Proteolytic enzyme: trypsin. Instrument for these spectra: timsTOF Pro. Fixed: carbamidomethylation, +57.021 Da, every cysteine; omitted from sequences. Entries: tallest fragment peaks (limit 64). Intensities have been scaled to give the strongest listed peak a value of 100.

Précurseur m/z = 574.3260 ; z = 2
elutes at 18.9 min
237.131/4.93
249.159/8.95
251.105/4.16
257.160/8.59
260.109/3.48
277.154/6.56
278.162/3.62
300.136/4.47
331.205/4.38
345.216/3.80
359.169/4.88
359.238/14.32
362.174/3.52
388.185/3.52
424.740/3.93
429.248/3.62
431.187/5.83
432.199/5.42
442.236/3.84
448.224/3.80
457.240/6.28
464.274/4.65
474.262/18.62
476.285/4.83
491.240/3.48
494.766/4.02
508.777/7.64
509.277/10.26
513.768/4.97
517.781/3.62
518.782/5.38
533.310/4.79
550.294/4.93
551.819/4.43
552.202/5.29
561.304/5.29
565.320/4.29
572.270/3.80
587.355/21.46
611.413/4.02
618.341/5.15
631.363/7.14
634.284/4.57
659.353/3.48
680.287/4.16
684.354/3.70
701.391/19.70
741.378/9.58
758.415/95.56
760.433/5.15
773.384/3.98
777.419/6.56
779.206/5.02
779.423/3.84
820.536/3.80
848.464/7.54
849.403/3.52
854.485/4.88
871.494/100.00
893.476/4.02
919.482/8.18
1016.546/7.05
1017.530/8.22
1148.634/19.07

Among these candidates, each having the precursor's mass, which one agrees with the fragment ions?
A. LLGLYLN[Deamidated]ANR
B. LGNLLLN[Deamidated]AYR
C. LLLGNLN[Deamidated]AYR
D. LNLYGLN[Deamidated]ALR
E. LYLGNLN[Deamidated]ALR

The peptide is LYLGNLN[Deamidated]ALR (E).

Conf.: very high, 99%
Interpreted peaks:
mz,ion
249.159,a2
277.154,b2
359.238,y3
429.248,b4-H2O
457.240,y4-NH3
474.262,y4
509.277,y9-NH3++
517.781,y9++
561.304,b5
565.320,prec-H2O++
587.355,y5
684.354,y6-NH3
701.391,y6
741.378,y7-NH3
758.415,y7
854.485,y8-NH3
871.494,y8
1017.530,y9-NH3